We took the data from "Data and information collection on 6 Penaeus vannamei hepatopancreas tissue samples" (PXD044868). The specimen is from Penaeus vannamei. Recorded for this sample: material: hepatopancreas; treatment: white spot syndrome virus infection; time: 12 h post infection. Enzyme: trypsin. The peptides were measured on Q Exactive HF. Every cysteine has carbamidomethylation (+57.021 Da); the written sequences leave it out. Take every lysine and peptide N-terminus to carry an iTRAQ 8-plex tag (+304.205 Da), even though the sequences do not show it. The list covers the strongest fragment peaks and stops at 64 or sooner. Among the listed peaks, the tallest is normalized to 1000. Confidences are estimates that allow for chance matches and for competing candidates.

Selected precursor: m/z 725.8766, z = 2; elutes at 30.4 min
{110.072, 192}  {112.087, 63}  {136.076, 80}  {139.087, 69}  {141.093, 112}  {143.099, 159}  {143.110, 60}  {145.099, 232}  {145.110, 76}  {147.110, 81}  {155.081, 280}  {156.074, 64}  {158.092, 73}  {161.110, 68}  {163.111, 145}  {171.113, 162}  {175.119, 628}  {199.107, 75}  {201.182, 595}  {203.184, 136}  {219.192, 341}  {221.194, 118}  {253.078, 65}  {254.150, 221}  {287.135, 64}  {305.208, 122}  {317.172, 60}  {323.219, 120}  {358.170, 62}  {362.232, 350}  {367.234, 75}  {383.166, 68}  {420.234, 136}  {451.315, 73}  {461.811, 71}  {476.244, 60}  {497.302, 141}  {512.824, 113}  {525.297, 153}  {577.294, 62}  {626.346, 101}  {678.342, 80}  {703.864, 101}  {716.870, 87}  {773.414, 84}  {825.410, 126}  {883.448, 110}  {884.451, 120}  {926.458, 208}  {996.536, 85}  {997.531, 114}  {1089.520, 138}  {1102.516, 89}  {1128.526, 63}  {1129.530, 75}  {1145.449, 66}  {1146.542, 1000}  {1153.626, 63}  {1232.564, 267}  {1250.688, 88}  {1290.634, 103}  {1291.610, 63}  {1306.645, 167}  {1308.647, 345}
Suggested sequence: GYTFTTTAER
Chance of being right: 0.99
Mods: only the fixed ones; Chemical formula: C57[13C]7H99N16[15N]O21; Monoisotopic mass: 1449.7407 Da; Precursor mass error: -1.4 ppm; Backbone bonds with an ion: 7 of 9; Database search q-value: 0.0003; Measured neutral mass: 1449.739 Da; Stretches of unproven order: T7-E9
Peak labels:
{110.072, 192}(?)  {112.087, 63}(Imm-R-NH3)  {136.076, 80}(Imm-Y)  {139.087, 69}(?)  {141.093, 112}(?)  {143.099, 159}(?)  {143.110, 60}(?)  {145.099, 232}(?)  {145.110, 76}(?)  {147.110, 81}(?)  {155.081, 280}(?)  {156.074, 64}(?)  {158.092, 73}(y1-NH3)  {161.110, 68}(?)  {163.111, 145}(?)  {171.113, 162}(?)  {175.119, 628}(y1)  {199.107, 75}(?)  {201.182, 595}(?)  {203.184, 136}(?)  {219.192, 341}(?)  {221.194, 118}(?)  {253.078, 65}(?)  {254.150, 221}(?)  {287.135, 64}(y2-NH3)  {305.208, 122}(?)  {317.172, 60}(?)  {323.219, 120}(?)  {358.170, 62}(y3-NH3)  {362.232, 350}(b1)  {367.234, 75}(?)  {383.166, 68}(?)  {420.234, 136}(?)  {451.315, 73}(?)  {461.811, 71}(?)  {476.244, 60}(y4)  {497.302, 141}(a2)  {512.824, 113}(?)  {525.297, 153}(b2)  {577.294, 62}(y5)  {626.346, 101}(b3)  {678.342, 80}(y6)  {703.864, 101}(?)  {716.870, 87}(parent-H2O 2+)  {773.414, 84}(b4)  {825.410, 126}(y7)  {883.448, 110}(?)  {884.451, 120}(?)  {926.458, 208}(y8)  {996.536, 85}(?)  {997.531, 114}(?)  {1089.520, 138}(y9)  {1102.516, 89}(?)  {1128.526, 63}(?)  {1129.530, 75}(?)  {1145.449, 66}(?)  {1146.542, 1000}(?)  {1153.626, 63}(?)  {1232.564, 267}(?)  {1250.688, 88}(?)  {1290.634, 103}(?)  {1291.610, 63}(?)  {1306.645, 167}(?)  {1308.647, 345}(?)